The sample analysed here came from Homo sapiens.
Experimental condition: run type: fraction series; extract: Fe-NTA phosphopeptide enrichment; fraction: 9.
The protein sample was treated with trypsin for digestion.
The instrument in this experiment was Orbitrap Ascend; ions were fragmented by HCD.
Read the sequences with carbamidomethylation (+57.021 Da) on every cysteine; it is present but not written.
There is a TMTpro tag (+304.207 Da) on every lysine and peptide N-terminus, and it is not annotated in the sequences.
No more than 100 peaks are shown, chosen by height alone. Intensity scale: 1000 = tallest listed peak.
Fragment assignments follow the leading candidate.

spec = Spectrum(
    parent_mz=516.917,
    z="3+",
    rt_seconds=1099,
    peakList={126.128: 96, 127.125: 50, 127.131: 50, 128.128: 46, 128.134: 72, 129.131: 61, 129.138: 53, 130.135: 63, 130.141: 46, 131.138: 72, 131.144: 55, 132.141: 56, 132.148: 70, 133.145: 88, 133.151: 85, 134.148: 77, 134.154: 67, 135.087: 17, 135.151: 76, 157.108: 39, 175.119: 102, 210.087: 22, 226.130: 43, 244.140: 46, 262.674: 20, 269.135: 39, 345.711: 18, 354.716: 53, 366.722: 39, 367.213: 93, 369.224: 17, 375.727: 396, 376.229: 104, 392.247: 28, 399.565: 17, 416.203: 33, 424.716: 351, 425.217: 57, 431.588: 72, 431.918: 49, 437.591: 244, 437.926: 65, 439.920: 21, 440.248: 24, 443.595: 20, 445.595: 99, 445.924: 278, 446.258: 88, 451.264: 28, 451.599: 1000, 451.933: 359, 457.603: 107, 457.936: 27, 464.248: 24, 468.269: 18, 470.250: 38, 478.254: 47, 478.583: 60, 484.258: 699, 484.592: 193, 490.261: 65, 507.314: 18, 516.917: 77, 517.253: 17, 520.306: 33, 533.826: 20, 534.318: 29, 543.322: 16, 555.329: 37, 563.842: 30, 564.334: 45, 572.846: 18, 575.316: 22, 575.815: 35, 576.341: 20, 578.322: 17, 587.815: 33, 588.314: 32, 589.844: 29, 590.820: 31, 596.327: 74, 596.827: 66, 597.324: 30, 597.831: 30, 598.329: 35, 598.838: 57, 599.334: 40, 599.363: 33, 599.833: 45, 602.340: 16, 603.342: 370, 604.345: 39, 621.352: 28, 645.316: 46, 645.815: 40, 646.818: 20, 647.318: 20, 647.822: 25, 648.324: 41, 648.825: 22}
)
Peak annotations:
y1: 175.119
y6 2+: 424.716
b1: 392.247
b2: 520.306
y1-H2O: 157.108
y2-H3PO4: 244.140
y6-H3PO4 2+: 375.727
y6-NH3 2+: 416.203
b3-H3PO4: 603.342
b7-H3PO4 2+: 555.329
p-H3PO4 3+: 484.258
p 3+: 516.917
int. PPRR: 507.314
tag reporter: 126.128
tag reporter: 127.125
tag reporter: 127.131
tag reporter: 128.128
tag reporter: 128.134
tag reporter: 129.131
tag reporter: 129.138
tag reporter: 130.135
tag reporter: 130.141
tag reporter: 131.138
tag reporter: 131.144
tag reporter: 132.141
tag reporter: 132.148
tag reporter: 133.145
tag reporter: 133.151
tag reporter: 134.148
tag reporter: 134.154
tag reporter: 135.151
y6-H3PO4 2+ 13C: 376.229
y6 2+ 13C: 425.217
p-H3PO4 3+ 13C: 484.592
p 3+ 13C: 517.253
b3-H3PO4 13C: 604.345
Candidate: SQT(ph)PPRRS(ph)R 98%
Monoisotopic mass: 1547.7295 Da | Intensity explained: 48% | Backbone bonds with an ion: 4 of 8 | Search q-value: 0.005